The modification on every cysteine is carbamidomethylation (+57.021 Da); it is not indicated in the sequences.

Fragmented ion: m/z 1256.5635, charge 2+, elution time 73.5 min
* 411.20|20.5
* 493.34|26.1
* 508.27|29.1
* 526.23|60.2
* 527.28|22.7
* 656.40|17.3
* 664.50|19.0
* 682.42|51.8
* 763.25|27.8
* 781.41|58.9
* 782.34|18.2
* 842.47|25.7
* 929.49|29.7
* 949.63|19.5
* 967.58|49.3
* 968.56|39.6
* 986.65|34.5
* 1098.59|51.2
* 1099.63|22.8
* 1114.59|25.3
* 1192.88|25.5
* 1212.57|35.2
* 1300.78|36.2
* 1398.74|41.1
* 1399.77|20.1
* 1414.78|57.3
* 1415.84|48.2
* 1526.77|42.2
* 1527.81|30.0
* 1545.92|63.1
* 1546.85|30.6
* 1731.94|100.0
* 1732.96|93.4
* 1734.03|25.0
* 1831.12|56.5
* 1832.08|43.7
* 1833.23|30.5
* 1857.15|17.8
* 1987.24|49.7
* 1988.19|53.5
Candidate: HGTDDGVVWMNWQGSWYSMKK
Reliability: 0.99
Modifications: none
Molecular formula: C113H158N30O32S2
Intensity explained: 89%
Bond coverage: 13 of 20
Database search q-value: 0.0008
Precursor neutral mass: 2511.112 Da
Fragment assignments: 1731.94 (y13+), 1732.96 (y13+ iso1), 1545.92 (y12+), 526.23 (b5+), 781.41 (b8+), 1414.78 (y11+), 1831.12 (y14+), 1988.19 (y16+ iso1), 682.42 (b7+), 1098.59 (b10+), 1987.24 (y16+), 967.58 (b9+), 1415.84 (y11+ iso1), 1832.08 (y14+ iso1), 1526.77 (b13+), 1398.74 (b12+), 1300.78 (y10+), 1212.57 (b11+), 986.65 (y8+), 1546.85 (y12+ iso1), 1527.81 (b13+ iso1), 929.49 (y7+), 508.27 (b5-H2O+), 493.34 (y4+), 842.47 (y6+), 1114.59 (y9+), 1099.63 (b10+ iso1), 527.28 (b5+ iso1), 411.20 (b4+), 1399.77 (b12+ iso1), 949.63 (b9-H2O+), 664.50 (b7-H2O+), 782.34 (b8+ iso1), 656.40 (y5+)

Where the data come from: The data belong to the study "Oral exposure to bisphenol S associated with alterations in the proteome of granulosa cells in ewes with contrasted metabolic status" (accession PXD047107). Material from Ovis aries was analysed. Conditions of this sample: strain: Ile-de-France; material: granulosa cells from preovulatory follicles; fraction: gel band 2. Peptides were generated by digestion with trypsin. MS/MS acquired on LTQ Orbitrap Velos. Fragment m/z values are accurate only to about 0.5.